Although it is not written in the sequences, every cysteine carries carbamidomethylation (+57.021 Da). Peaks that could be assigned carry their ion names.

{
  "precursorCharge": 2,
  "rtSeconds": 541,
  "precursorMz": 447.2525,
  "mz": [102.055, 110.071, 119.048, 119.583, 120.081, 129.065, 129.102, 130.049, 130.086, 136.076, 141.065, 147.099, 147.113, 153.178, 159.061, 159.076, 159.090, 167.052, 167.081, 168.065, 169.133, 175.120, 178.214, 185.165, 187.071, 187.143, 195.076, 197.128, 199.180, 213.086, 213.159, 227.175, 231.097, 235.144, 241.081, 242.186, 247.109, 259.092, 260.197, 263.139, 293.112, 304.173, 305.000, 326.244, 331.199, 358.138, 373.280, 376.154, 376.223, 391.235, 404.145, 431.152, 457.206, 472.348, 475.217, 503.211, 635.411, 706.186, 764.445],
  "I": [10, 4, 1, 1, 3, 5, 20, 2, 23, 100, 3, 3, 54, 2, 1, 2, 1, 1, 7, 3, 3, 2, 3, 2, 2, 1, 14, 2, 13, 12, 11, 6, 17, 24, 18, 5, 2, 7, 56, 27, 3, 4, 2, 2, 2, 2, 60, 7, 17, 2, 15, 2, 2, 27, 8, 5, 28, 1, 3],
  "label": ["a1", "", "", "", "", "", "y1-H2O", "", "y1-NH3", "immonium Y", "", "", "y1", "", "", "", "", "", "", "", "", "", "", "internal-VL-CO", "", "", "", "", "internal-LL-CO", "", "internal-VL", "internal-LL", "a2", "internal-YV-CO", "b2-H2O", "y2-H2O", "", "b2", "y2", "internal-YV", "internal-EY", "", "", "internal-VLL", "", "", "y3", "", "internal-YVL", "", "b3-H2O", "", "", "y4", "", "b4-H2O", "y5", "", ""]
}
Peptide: EEYVLLK (0.99)
Molecular formula: C42H68N8O13
Calculated mass: 892.4906 Da
Matched intensity: 83%
Bonds covered: 5 of 6
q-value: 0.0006
Neutral mass: 892.490 Da

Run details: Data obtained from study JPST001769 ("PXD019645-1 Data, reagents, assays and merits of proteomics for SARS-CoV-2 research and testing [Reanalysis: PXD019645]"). Enzyme used for proteolysis: trypsin. The spectra were recorded on Orbitrap Fusion Lumos.